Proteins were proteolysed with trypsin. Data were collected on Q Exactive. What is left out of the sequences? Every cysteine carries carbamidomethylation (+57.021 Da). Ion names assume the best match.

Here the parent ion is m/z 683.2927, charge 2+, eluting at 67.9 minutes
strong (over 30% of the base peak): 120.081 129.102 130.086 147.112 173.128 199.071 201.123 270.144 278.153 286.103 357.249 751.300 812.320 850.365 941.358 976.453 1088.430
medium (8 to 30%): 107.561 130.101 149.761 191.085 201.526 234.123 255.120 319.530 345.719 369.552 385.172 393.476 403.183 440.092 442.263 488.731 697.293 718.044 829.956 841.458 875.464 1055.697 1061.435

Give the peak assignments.
147.112  y(1) +K
278.153  y(2) +M
697.293  b(5)
812.320  b(6) +D
941.358  b(7) +E
1088.430  b(8) +F
129.102  y(1)-H2O
130.086  y(1)-NH3
120.081  F immonium

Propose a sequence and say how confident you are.
RFDYDDEFMK (99%)

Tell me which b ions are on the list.
b5, b6, b7 and b8.